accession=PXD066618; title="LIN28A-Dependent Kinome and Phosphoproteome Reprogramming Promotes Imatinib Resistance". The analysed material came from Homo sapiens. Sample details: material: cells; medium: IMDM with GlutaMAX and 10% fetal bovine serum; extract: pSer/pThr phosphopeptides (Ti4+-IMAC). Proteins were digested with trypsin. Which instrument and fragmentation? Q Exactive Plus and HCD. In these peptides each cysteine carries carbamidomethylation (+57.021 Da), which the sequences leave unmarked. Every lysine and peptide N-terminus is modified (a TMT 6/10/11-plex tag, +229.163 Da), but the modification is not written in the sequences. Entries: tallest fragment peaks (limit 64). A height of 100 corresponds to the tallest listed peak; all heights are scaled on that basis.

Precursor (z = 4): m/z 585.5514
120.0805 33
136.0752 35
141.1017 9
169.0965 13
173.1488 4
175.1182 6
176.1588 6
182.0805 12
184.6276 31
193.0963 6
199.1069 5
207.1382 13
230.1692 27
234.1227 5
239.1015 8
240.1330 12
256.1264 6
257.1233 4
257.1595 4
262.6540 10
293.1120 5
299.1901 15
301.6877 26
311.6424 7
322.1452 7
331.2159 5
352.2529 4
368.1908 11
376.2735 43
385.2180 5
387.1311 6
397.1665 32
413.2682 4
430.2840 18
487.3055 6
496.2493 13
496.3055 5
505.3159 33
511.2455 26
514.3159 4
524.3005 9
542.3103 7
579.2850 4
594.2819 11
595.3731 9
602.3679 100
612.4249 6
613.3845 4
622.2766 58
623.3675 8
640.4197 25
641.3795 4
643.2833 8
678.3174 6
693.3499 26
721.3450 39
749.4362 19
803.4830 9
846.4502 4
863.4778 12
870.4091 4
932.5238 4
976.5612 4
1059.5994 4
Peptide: S(ph)PQVPAAQQM(ox)LNFPEK [confident, 99%]
Formula: C95[13C]8H166N23[15N]2O32PS; Precursor mass error: -1.4 ppm; Explained intensity: 62%; Cleavages seen: 9 of 15; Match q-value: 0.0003; Source protein: SWI/SNF complex subunit SMARCC1 (SMARCC1, Q92922); Residues whose order the peaks leave open: P2-Q3, P5-M10
Peak annotations: y3 602.3679 | b3 622.2766 | y1 376.2735 | b4 721.3450 | y2 505.3159 | immonium F 120.0805 | b1 397.1665 | cleaved tag 230.1692 | y3²⁺ 301.6877 | a4 693.3499 | y4 749.4362 | int(PA) 169.0965 | int(PAAQQ) 496.2493 | y5 863.4778 | int(PAA) 240.1330 | int(PAAQ) 368.1908 | a3 594.2819 | b3-H3PO4 524.3005 | int(PA-CO) 141.1017 | b4-H3PO4 623.3675 | int(PAAQQM(ox)) 643.2833 | y2-H2O 487.3055 | y5-NH3 846.4502 | y7-CH4SO 1059.5994 | int(QQ) 257.1233 | y6 976.5612